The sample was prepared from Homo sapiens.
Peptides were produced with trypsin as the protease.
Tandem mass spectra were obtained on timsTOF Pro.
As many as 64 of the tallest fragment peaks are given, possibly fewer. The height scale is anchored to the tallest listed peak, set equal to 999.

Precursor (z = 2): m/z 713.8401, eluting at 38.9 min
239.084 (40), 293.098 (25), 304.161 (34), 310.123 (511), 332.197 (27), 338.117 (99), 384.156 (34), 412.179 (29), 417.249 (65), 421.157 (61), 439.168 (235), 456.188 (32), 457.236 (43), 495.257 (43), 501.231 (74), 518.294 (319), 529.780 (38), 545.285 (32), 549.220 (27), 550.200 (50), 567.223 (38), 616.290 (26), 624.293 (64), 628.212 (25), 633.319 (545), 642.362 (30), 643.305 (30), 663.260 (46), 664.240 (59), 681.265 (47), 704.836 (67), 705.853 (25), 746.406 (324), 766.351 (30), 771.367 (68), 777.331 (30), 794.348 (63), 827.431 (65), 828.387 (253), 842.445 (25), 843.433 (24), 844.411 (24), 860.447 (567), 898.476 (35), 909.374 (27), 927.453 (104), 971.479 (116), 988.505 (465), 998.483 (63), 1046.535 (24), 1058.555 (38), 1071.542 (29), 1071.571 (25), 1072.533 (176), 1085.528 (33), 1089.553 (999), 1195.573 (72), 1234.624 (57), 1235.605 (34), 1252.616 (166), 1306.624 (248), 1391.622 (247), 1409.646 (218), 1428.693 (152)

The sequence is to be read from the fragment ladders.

The 2+ precursor ion, m/z 713.8401, has neutral mass 1425.666 Da.

y ladder as read from the C-terminus, with water plus a proton (19.018) as the base:
y2 304.161: +285.143 = a gap, perhaps E + R, or V + W
y3 417.249: +113.088 = L/I
y4 518.294: +101.045 = T
y5 633.319: +115.025 = D
y6 746.406: +113.087 = L/I
y7 860.447: +114.041 = N
y8 988.505: +128.058 = Q
y9 1089.553: +101.048 = T
y10 1252.616: +163.063 = Y
From the last y ion up to MH+: 174.06 = C(+71.04)

b series from the N-terminal end, starting value H+ (1.007):
b2 338.117: +337.110 = a gap, perhaps C(+71.04) + Y
b3 439.168: +101.051 = T
b4 567.223: +128.055 = Q
b5 681.265: +114.042 = N
b6 794.348: +113.083 = L/I
b7 909.374: +115.026 = D

The steps fix C[Propionamide]YTQNLDTL(285.143 Da), where a mass stands for residues that they leave open. Read L as L or I.

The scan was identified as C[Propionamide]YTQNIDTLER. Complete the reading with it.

- ER: calculated 285.144, observed 285.143
The peptide's calculated mass is 1425.656 Da.

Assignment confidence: 99%
Assignments:
1089.553	y9
860.447	y7
633.319	y5
310.123	a2
988.505	y8
746.406	y6
518.294	y4
439.168	b3
1072.533	y9-NH3
1252.616	y10
971.479	y8-NH3
338.117	b2
704.836	prec-H2O^2
417.249	y3
794.348	b6
421.157	b3-H2O
664.240	b5-NH3
550.200	b4-NH3
681.265	b5
663.260	b5-H2O
567.223	b4
304.161	y2
545.285	y9^2
766.351	a6
1071.542	y9-H2O
909.374	b7
616.290	y5-NH3